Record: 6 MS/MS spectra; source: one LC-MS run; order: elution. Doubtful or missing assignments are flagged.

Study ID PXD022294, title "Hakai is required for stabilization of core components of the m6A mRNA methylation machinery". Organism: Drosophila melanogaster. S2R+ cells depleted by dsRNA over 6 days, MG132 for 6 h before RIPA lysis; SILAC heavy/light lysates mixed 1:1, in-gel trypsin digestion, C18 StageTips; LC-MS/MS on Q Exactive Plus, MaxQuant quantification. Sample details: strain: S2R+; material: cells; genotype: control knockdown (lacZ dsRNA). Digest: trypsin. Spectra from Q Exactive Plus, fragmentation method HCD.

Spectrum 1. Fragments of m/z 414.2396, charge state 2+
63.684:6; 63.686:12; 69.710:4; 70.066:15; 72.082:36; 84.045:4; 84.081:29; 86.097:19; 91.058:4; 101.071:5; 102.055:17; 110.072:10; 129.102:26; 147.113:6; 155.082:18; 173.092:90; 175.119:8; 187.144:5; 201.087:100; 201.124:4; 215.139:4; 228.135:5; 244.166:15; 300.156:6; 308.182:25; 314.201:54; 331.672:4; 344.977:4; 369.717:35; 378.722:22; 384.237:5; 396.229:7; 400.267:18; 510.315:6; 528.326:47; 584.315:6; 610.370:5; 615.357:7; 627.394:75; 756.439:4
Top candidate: AEVQRPK (confidence 99%)
Calculated monoisotopic mass: 826.4661 Da; Cleavages seen: 6 of 6; Neutral mass: 826.465 Da; Stretches of unproven order: none
Explained peaks: 70.07 imm. P, 72.08 imm. V, 84.05 imm. E-H2O, 84.08 imm. K-NH3, 101.07 imm. Q, 102.06 imm. E, 129.10 y1-H2O, 147.11 y1, 173.09 a2, 201.09 b2, 228.14 VQ internal, 244.17 y2, 300.16 b3, 314.20 y5²⁺, 369.72 y6-H2O²⁺, 378.72 y6²⁺, 384.24 VQR internal, 400.27 y3, 510.32 y4-H2O, 528.33 y4, 584.32 b5, 610.37 y5-NH3, 627.39 y5, 756.44 y6

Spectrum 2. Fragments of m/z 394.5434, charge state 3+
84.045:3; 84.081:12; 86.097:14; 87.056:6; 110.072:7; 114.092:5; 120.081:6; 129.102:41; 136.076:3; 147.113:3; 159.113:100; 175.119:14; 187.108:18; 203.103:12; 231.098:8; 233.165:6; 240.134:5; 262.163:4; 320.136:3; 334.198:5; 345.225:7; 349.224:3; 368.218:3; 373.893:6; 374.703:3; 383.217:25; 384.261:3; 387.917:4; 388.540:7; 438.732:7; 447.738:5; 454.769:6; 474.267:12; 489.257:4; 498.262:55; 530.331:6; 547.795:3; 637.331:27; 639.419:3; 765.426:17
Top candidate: SVTEKYEAVR (confidence 99%)
Calculated monoisotopic mass: 1180.6088 Da; Cleavages seen: 8 of 9; Neutral mass: 1180.608 Da; Stretches of unproven order: A8-V9
Explained peaks: 84.05 imm. E-H2O, 84.08 imm. K-NH3, 136.08 imm. Y, 159.11 a2, 175.12 y1, 187.11 b2, 203.10 TE-CO internal, 231.10 TE internal, 345.23 y3, 374.70 y6-NH3²⁺, 383.22 y6²⁺, 388.54 parent-H2O³⁺, 438.73 y7-H2O²⁺, 447.74 y7²⁺, 474.27 y4, 489.26 y8-H2O²⁺, 498.26 y8²⁺, 547.80 y9²⁺, 637.33 y5, 765.43 y6

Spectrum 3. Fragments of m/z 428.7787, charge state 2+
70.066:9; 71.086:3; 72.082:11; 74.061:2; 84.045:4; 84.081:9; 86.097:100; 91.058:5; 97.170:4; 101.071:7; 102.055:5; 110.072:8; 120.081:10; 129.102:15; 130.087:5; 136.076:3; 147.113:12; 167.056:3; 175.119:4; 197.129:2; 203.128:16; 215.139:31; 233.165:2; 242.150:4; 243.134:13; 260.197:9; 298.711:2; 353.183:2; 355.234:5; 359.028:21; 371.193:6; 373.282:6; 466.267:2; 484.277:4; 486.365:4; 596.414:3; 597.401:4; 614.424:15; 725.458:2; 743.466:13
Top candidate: LEQIIIK (confidence 80%); or LEQLILK (confidence 20%)
The I/L forms fit the peaks equally well.
Neutral mass: 855.543 Da
Explained peaks (best match): 84.05 imm. E-H2O, 84.08 imm. K-NH3, 86.10 imm. L/I, 101.07 imm. Q, 102.06 imm. E, 129.10 y1-H2O, 130.09 y1-NH3, 147.11 y1, 215.14 a2, 242.15 QI internal, 243.13 b2, 260.20 y2, 353.18 b3-H2O, 355.23 QII internal, 371.19 b3, 373.28 y3, 466.27 b4-H2O, 484.28 b4, 486.37 y4, 597.40 y5-NH3, 614.42 y5, 725.46 y6-H2O, 743.47 y6

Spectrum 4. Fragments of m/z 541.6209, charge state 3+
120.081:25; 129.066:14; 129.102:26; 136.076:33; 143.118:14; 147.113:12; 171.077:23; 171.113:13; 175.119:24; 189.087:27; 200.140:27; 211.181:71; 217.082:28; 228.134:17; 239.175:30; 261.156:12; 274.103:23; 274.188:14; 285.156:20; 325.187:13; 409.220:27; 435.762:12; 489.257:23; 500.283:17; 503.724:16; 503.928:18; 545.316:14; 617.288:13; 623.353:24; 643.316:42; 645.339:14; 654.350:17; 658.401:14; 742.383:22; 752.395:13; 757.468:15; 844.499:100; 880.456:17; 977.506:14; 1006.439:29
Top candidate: IPNLESVQVGTNHSK (confidence 90%)
Calculated monoisotopic mass: 1621.8424 Da; Cleavages seen: 6 of 14; Neutral mass: 1621.841 Da; Stretches of unproven order: P2-N3, L4-S6, V7-Q8, G10-S14
Explained peaks: 129.10 y1-H2O, 147.11 y1, 325.19 b3, 503.93 y14³⁺, 643.32 y6, 654.35 b6, 742.38 y7

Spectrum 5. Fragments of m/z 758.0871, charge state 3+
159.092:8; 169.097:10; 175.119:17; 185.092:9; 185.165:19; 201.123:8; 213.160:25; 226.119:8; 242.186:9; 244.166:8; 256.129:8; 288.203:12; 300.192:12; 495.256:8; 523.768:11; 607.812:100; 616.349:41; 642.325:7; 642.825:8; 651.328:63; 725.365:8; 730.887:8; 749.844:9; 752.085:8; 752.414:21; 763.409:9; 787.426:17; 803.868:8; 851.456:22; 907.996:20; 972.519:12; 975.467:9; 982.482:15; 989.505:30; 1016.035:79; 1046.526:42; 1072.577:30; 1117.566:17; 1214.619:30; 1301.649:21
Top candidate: KLSELQLNDGLGNRPVYSLR (confidence 99%)
Calculated monoisotopic mass: 2271.2335 Da; Cleavages seen: 10 of 19; Neutral mass: 2271.239 Da; Stretches of unproven order: N8-D9, G10-S18
Explained peaks: 175.12 y1, 242.19 b2, 288.20 y2, 616.35 y11²⁺, 730.89 y13²⁺, 752.09 parent-H2O³⁺, 752.41 parent-NH3³⁺, 787.43 y14²⁺, 851.46 y15²⁺, 908.00 y16²⁺, 972.52 y17²⁺, 1016.04 y18²⁺, 1072.58 y19²⁺

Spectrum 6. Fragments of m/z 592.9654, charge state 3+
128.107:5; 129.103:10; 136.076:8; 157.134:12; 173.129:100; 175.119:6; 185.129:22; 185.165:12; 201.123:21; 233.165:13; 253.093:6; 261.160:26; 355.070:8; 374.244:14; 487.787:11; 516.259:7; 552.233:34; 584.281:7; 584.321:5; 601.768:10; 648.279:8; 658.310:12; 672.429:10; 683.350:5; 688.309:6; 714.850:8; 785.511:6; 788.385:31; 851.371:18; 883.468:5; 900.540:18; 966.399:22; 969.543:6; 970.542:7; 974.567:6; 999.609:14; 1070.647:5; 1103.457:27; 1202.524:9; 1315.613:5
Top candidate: TVFLLVHDYGDC[+125.0477]LR with an M+1 precursor (confidence 90%)
Calculated monoisotopic mass: 1774.8712 Da; Cleavages seen: 10 of 13; Neutral mass: 1775.874 Da (M+1 peak); Stretches of unproven order: T1-V2, G10-D11, C12-L13
Explained peaks: 136.08 imm. Y, 173.13 a2, 175.12 y1, 201.12 b2, 233.17 FL-CO internal, 253.09 HD internal, 261.16 FL internal, 374.24 FLL internal, 516.26 y3, 552.23 y8²⁺, 601.77 y9²⁺, 658.31 y10²⁺, 688.31 y5, 714.85 y11²⁺, 788.39 y12²⁺, 851.37 y6, 966.40 y7, 1103.46 y8, 1202.52 y9, 1315.61 y10